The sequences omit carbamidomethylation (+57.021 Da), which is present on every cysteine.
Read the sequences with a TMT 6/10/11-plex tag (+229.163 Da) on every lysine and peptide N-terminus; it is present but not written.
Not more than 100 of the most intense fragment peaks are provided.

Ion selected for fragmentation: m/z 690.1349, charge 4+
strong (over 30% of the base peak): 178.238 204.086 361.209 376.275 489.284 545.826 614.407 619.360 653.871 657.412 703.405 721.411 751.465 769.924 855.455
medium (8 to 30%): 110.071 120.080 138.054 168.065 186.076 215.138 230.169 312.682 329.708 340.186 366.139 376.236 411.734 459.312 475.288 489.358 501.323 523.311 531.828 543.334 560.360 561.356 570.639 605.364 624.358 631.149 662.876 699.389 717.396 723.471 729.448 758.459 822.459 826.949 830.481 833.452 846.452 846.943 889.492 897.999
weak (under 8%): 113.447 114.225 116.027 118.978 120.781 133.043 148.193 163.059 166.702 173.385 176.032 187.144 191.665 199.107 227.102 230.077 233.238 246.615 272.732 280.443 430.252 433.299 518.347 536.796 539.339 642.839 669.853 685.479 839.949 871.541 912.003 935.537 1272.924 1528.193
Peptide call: GITLHPELFSVDNGLLTPTM[+15.9949]K 99%
Elemental formula: C119[13C]8H207N27[15N]2O36S | Calculated monoisotopic mass: 2756.5188 Da | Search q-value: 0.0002 | Protein match: Long-chain-fatty-acid--CoA ligase (ACSL1, A0ABI7X0R7) | Location: 681-701 | Organism: Felis catus | Precursor neutral mass: 2756.510 Da
Fragment annotation:
110.071: imm H
120.080: imm F
187.144: int IT-CO
199.107: int TP
215.138: int IT
227.102: int PE
230.077: int DN
230.169: cleaved tag
312.682: y3++
340.186: int PEL
361.209: y4++
376.236: b5++
376.275: y1
411.734: y5++
459.312: y2-CH4SO
489.284: b7++
501.323: b3
523.311: y2
545.826: b8++
560.360: y3-CH4SO
614.407: b4
619.360: b9++
624.358: y3
653.871: b10-H2O++
657.412: y4-CH4SO
662.876: b10++
703.405: y4-H2O
717.396: y11++
721.411: y4
723.471: a5
751.465: b5
758.459: y5-CH4SO
769.924: b12++
822.459: y5
826.949: b13++
846.452: b14-H2O++
846.943: b14-NH3++
855.455: b14++
871.541: y6-CH4SO
912.003: b15++
935.537: y6

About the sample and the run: Species sampled: Felis catus. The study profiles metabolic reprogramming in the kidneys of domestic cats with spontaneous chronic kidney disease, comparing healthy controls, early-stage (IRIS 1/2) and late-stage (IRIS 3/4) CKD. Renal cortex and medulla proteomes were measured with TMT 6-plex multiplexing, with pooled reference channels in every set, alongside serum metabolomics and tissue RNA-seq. The sample: material: kidney medulla. Proteins were digested with trypsin. Instrument of acquisition: Orbitrap Fusion Lumos.